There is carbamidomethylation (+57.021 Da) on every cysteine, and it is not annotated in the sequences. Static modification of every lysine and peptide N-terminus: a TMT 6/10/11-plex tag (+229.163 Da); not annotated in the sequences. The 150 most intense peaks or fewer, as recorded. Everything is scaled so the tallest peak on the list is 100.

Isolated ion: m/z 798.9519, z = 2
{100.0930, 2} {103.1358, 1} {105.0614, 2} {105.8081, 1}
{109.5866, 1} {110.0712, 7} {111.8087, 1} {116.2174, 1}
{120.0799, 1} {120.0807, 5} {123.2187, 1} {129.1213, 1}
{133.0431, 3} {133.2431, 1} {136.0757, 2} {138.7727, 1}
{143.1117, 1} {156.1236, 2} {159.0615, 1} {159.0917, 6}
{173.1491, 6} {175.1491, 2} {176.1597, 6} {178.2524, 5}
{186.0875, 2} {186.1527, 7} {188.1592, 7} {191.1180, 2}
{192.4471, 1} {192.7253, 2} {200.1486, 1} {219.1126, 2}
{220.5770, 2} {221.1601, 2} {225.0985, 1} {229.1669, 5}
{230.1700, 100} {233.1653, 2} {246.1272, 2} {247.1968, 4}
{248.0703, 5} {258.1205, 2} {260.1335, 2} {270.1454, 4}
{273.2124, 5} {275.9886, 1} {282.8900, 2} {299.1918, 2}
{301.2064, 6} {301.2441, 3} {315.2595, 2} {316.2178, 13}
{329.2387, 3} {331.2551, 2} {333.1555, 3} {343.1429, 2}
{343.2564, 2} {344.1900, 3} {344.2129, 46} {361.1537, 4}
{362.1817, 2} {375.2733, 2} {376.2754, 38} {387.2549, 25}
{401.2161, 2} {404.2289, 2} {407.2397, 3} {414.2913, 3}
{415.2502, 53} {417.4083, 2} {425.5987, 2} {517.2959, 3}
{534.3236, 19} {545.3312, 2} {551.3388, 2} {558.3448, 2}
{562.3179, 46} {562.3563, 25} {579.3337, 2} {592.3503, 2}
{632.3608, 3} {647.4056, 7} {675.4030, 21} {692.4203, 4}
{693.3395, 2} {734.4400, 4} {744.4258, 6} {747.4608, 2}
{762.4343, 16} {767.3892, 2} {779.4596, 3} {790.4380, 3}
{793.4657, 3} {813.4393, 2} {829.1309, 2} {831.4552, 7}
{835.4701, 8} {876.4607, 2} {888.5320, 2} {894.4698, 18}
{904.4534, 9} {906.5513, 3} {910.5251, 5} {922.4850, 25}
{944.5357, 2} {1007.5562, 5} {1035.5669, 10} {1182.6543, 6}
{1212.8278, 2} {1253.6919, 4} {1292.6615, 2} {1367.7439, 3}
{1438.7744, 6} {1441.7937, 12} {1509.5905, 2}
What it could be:
- NAFISCIWK (99%)
Mods: only the fixed ones
Mass error: -0.4 ppm
Source protein: Exocyst complex component 1 (EXOC1, Q9NV70)
Location: 109-117
Precursor neutral mass: 1595.889 Da
Order taken from the database: C6-I7
Fragment matches: whole tag 230.1700 | b2 415.2502 | b3 562.3179 | b1 344.2129 | y1 376.2754 | a2 387.2549 | y2 562.3563 | b4 675.4030 | a3 534.3236 | b5 762.4343 | a1 316.2178 | b6-H2O 904.4534 | y4 835.4701 | a4 647.4056 | b5-H2O 744.4258 | y7 1182.6543 | immonium W 159.0917 | immonium F 120.0807 | internal SC 248.0703 | internal ISC 361.1537 | y8 1253.6919 | a5 734.4400 | immonium C(cam) 133.0431 | parent-NH3²⁺ 790.4380 | y2-NH3 545.3312 | internal ISC-H2O 343.1429 | internal AF 219.1126 | internal AF-CO 191.1180

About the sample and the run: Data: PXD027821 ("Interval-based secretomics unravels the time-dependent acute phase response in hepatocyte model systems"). This one is from Homo sapiens. The digestion used trypsin. The instrument used was Q Exactive.